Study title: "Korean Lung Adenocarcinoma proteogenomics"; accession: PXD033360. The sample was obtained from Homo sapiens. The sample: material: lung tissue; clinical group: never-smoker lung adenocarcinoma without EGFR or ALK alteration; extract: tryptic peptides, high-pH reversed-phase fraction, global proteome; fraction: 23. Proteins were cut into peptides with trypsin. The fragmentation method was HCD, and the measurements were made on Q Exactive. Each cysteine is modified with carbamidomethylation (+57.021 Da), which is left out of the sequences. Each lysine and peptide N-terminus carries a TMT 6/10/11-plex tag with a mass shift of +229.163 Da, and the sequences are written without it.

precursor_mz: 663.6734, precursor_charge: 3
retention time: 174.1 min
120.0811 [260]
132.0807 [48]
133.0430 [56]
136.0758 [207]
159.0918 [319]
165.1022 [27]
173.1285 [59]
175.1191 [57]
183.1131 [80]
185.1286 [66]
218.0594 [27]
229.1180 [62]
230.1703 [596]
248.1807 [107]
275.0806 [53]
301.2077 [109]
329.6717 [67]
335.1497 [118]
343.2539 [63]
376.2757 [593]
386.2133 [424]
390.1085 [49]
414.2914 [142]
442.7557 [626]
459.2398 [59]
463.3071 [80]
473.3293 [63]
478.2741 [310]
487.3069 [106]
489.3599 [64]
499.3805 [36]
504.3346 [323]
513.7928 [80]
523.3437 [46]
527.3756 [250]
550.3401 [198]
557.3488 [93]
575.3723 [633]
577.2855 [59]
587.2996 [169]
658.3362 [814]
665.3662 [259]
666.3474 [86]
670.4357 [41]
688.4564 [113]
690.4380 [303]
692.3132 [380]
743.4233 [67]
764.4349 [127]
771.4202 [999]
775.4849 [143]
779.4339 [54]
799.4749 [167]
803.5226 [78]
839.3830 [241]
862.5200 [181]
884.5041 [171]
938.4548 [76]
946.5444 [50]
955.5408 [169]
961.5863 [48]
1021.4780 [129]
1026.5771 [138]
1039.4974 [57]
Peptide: SMEDFVTWVDSSK
Match confidence: 99%
Not ruled out: none close
Modified residues: only the fixed ones
Theoretical neutral mass: 1987.9967 Da
Error: +0.9 ppm
Bond coverage: 10 of 12
From protein: U3 small nucleolar ribonucleoprotein protein IMP3 (IMP3, Q9NV31)
Protein's organism: Homo sapiens
Precursor neutral mass: 1987.998 Da
Residues the ladder does not order: S1-E3
Ions assigned: 120.0811: imm(F), 159.0918: imm(W), 230.1703: cleaved tag, 376.2757: y1+, 463.3071: y2+, 550.3401: y3+, 577.2855: b3+, 665.3662: y4+, 692.3132: b4+, 764.4349: y5+, 839.3830: b5+, 938.4548: b6+, 1021.4780: b7-H2O+, 1039.4974: b7+
Likely co-fragmented peptide: NDGAAILAAVSSIAQK [z=3] - 459.2398: b2+, 504.3346: y2+, 575.3723: y3+, 587.2996: b4+, 658.3362: b5+, 688.4564: y4+, 771.4202: b6+, 775.4849: y5+, 862.5200: y6+, 884.5041: b7+, 955.5408: b8+, 961.5863: y7+, 1026.5771: b9+